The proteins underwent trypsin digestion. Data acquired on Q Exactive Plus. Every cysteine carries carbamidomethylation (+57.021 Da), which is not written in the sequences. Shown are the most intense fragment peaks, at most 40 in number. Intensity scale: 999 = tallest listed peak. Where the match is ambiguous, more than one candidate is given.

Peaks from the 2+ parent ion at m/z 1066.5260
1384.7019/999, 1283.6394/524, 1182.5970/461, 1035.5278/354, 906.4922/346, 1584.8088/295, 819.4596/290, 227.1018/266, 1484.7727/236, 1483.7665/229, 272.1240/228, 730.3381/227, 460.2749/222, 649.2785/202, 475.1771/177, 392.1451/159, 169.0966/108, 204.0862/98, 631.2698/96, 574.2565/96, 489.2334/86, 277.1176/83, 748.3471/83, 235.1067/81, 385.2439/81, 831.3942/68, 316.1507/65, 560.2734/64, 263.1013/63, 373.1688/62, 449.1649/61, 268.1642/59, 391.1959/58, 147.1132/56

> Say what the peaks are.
{"y1": 147.11, "int(DF-CO)": 235.11, "int(DF)": 263.10, "b3": 272.12, "int(FE)": 277.12, "int(DFE)": 392.15, "y4": 460.27, "int(PYVE)": 489.23, "int(PYVEA)": 560.27, "b6-H2O": 631.27, "b6": 649.28, "b7-H2O": 730.34, "b7": 748.35, "y7": 819.46, "b8-H2O": 831.39, "y8": 906.49, "y9": 1035.53, "y10": 1182.60, "y11": 1283.64, "y12": 1384.70, "y13": 1483.77, "y13 M+1": 1484.77, "y14": 1584.81}

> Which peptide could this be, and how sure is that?
GVDFETVTTFESPYVEAIK, probability 0.99

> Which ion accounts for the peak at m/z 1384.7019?
For m/z 1384.7019, the assignment is y12: the last 12 residues (TTFESPYVEAIK), charge 1+.

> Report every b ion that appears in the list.
b3, b6 and b7.